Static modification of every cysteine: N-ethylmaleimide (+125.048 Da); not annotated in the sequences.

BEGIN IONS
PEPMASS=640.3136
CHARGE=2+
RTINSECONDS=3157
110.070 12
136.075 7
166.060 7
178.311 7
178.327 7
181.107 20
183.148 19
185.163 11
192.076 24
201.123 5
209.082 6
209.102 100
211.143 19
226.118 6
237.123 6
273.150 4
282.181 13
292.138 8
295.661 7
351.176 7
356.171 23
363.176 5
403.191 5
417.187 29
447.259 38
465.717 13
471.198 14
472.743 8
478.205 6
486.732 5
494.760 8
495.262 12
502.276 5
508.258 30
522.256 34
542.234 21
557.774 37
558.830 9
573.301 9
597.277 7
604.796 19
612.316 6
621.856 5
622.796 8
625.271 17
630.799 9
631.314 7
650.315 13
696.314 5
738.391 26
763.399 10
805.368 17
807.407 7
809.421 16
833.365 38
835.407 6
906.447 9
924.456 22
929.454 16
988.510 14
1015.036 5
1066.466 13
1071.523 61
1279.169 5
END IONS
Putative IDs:
1. AHFDAPGHPIAF, 99%
Mods: none | Monoisotopic mass: 1278.6146 Da | Precursor error: -1.5 ppm | Intensity explained: 66% | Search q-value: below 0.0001 | Peptide ends: one end was not made by the enzyme | Order not fixed by the main ion series: P6-G7
Fragment matches: 110.070: imm H; 181.107: a2; 183.148: internal PI-CO; 209.102: b2; 211.143: internal PI; 226.118: internal APG; 237.123: y2; 282.181: internal PIA; 292.138: internal PGH; 356.171: b3; 363.176: internal APGH; 417.187: b8(2+); 447.259: y4; 465.717: b9(2+); 471.198: b4; 502.276: internal PGHPI; 522.256: b10(2+); 542.234: b5; 557.774: b11(2+); 604.796: y11(2+); 631.314: p-H2O(2+); 696.314: b7; 738.391: y7; 805.368: a8; 809.421: y8; 833.365: b8; 906.447: y9-H2O; 924.456: y9; 1071.523: y10

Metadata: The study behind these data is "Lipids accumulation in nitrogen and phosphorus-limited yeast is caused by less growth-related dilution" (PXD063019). Species listed for the study: Yarrowia lipolytica and Rhodotorula toruloides. Sample conditions: strain: IFO0880; material: cells; method: label-free data-dependent acquisition, Orbitrap Fusion Lumos. Proteins were cut into peptides with trypsin. Fragmentation: HCD.